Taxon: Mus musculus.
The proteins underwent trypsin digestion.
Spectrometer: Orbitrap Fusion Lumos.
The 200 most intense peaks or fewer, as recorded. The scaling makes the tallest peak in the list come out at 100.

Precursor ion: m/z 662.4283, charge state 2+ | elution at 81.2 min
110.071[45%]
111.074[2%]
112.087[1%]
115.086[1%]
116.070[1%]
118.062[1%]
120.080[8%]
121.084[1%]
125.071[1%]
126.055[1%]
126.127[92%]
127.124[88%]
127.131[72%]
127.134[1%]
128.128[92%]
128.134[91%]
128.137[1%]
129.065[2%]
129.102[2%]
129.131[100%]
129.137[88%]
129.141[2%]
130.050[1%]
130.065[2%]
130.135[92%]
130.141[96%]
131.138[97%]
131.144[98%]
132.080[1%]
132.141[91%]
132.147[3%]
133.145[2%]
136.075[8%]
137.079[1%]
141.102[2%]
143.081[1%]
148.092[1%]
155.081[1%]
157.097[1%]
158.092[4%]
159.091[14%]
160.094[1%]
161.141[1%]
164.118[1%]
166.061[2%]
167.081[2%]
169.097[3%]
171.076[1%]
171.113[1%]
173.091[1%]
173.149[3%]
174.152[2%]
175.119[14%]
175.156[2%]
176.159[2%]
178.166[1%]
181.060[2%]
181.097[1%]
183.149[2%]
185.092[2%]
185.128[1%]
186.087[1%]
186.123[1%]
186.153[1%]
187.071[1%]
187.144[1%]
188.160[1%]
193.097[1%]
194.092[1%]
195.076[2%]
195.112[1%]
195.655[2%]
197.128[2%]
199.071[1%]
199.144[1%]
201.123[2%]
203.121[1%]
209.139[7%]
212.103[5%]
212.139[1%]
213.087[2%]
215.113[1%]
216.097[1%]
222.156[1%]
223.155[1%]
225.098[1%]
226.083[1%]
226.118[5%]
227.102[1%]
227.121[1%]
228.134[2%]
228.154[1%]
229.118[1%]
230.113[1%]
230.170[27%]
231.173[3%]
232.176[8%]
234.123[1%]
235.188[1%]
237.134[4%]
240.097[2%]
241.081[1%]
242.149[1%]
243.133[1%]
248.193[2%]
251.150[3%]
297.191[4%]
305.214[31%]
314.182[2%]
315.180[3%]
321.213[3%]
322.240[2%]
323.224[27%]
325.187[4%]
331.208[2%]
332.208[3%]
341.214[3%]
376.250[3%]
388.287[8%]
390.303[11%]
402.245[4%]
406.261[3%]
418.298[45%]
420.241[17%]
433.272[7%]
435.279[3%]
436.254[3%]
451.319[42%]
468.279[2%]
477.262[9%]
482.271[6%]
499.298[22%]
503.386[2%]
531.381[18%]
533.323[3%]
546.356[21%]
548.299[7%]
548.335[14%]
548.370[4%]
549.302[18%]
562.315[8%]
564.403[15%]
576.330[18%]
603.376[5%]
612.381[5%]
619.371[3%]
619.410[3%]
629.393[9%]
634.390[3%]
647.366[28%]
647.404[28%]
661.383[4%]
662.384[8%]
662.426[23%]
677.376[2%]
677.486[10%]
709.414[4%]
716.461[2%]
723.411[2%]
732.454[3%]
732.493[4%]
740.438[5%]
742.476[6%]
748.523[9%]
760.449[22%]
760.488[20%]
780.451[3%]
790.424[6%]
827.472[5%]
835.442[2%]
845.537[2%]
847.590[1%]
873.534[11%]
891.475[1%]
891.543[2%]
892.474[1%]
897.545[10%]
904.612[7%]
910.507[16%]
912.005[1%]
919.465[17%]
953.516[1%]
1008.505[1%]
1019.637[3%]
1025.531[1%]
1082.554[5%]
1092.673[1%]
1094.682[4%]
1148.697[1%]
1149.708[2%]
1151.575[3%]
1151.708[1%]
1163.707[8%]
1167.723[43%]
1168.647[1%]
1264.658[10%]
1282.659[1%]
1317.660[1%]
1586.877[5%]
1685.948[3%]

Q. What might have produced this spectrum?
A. [TMTpro]-DGVALLK[TMTpro]
Reliability: 99%

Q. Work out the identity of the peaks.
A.
- reporter ion, 126.127
- reporter ion, 127.124
- reporter ion, 127.131
- reporter ion, 127.134
- reporter ion, 128.128
- reporter ion, 128.134
- reporter ion, 128.137
- reporter ion, 129.131
- reporter ion, 129.137
- reporter ion, 129.141
- reporter ion, 130.135
- reporter ion, 130.141
- reporter ion, 131.138
- reporter ion, 131.144
- reporter ion, 132.141
- reporter ion, 132.147
- reporter ion, 133.145
- internal-GVA, 228.134
- intact tag, 305.214
- internal-GVAL, 341.214
- b1, 420.241
- y1, 451.319
- b2, 477.262
- a3, 548.335
- y2, 564.403
- b3, 576.330
- a4, 619.371
- b4, 647.366
- precursor(2+), 662.426
- y3, 677.486
- a5, 732.454
- y4, 748.523
- b5, 760.449
- a6, 845.537
- y5, 847.590
- b6, 873.534
- y6, 904.612

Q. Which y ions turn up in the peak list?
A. y1, y2, y3, y4, y5 and y6.